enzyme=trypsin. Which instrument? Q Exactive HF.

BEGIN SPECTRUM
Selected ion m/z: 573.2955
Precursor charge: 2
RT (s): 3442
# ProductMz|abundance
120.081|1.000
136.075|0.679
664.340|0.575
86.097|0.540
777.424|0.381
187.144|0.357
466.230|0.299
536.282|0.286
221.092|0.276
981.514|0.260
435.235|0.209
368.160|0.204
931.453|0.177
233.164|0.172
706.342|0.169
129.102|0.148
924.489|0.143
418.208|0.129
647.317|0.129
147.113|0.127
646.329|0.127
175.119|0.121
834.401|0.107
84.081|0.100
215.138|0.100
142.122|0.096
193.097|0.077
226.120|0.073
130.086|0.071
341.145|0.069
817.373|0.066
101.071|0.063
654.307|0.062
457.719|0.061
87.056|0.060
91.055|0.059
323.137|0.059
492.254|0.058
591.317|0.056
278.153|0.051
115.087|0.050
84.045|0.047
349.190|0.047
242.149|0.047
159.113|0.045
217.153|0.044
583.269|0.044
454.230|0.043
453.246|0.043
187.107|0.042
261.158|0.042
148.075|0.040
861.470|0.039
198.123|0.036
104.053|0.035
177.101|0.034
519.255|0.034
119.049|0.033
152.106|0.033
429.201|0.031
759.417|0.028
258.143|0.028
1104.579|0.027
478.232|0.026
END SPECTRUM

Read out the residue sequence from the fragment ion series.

With a charge of 2+, the precursor at m/z 573.2955 amounts to 1144.576 Da as a neutral molecule.

y ladder (C-terminus first), start = water + proton (19.018):
y1 147.113: +128.095 = K
y2 278.153: +131.040 = M
y3 349.190: +71.037 = A
y4 478.232: +129.042 = E
y5 591.317: +113.085 = L/I
y6 706.342: +115.025 = D
y7 834.401: +128.059 = Q
y8 931.453: +97.052 = P
What is left from the last y ion to MH+: 214.13 = possibly L/I + T (order not shown)

The steps fix <214.13>PQDLEAMK, where a mass stands for residues that they leave open. L is written for L/I.

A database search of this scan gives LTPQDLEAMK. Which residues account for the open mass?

Gap 214.13 -> LT (214.132)
The peptide's calculated mass is 1144.580 Da.

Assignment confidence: very high
What each peak is:
y(1)	147.113
y(2)	278.153
y(3)	349.190
y(4)	478.232
y(5)	591.317
y(6)	706.342
y(7)	834.401
y(8)	931.453
y(8)++	466.230
b(2)	215.138
y(1)-H2O	129.102
y(1)-NH3	130.086
y(7)-NH3	817.373
y(8)-NH3++	457.719
a(2)	187.144
int PQD	341.145
int PQDL	454.230
int PQDLE	583.269
int PQDLEA	654.307
imm E-H2O	84.045
imm K-NH3	84.081
imm L/I	86.097
imm Q	101.071
imm M	104.053
Probably co-isolated: YGFIQTPYR [z=2] - y(1) 175.119, b(2) 221.092, b(3) 368.160, y(3) 435.235, y(4) 536.282, y(5) 664.340, y(6) 777.424, y(7) 924.489, y(8) 981.514